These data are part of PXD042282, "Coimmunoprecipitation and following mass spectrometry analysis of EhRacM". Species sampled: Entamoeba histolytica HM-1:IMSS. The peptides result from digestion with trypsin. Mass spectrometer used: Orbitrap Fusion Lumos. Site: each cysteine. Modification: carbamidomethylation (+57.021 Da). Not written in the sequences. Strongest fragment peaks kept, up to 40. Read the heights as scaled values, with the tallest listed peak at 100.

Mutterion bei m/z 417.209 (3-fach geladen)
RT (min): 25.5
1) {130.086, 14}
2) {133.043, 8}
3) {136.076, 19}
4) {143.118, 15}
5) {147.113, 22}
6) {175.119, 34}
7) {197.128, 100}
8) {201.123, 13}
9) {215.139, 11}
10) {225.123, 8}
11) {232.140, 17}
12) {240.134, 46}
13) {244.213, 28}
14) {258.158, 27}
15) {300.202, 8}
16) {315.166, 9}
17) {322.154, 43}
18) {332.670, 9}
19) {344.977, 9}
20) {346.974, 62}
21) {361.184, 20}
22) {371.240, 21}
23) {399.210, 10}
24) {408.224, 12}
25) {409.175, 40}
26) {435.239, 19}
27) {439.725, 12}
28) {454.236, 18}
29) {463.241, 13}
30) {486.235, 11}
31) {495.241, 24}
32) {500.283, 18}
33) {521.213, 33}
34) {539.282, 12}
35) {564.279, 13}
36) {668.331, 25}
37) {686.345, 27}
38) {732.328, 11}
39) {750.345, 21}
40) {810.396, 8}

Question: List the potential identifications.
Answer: EIEKGEEIM(+15.99)R
Match probability: 99%

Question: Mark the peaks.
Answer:
m/z 175.119: y1 +R
m/z 322.154: y2 +M(+15.99)
m/z 435.239: y3 +I
m/z 564.279: y4 +E
m/z 750.345: y6 +GE
m/z 439.725: y7^2+ +K
m/z 258.158: y2-CH4SO
m/z 371.240: y3-CH4SO
m/z 500.283: y4-CH4SO
m/z 686.345: y6-CH4SO
m/z 732.328: y6-H2O
m/z 495.241: y8-H2O^2+
m/z 225.123: b2-H2O
m/z 539.282: b5-H2O
m/z 668.331: b6-H2O
m/z 215.139: a2
m/z 315.166: internal EKG